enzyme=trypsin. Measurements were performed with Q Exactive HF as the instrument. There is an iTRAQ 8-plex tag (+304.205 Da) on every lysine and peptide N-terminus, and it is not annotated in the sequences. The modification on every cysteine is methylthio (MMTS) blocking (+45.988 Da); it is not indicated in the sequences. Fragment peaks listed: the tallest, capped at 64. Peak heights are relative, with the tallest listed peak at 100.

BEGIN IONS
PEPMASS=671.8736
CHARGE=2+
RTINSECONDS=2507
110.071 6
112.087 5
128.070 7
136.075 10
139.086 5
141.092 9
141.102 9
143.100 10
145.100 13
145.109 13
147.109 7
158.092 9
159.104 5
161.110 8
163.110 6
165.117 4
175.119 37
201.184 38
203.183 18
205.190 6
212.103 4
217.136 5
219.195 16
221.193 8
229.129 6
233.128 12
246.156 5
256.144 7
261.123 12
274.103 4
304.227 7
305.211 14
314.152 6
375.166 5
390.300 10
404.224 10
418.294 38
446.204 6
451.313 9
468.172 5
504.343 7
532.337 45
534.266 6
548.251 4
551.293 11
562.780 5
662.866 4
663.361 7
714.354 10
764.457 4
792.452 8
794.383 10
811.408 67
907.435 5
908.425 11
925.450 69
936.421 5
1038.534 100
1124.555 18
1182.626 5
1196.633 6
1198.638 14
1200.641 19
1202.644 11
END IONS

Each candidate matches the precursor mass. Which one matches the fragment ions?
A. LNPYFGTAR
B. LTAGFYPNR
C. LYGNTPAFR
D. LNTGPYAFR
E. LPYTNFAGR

A, that is, LNPYFGTAR.

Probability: 99%
What each peak is:
112.087	R-NH3 immonium
136.075	Y immonium
158.092	y1-NH3
175.119	y1
212.103	internal NP
229.129	y2-NH3
233.128	internal PY-CO
246.156	y2
261.123	internal PY
305.211	cleaved tag
375.166	internal NPY
390.300	a1
404.224	y4
418.294	b1
504.343	a2
532.337	b2
534.266	y5-NH3
551.293	y5
662.866	parent-H2O²⁺
663.361	parent-NH3²⁺
714.354	y6
764.457	a4
792.452	b4
794.383	y7-NH3
811.408	y7
907.435	y8-H2O
908.425	y8-NH3
925.450	y8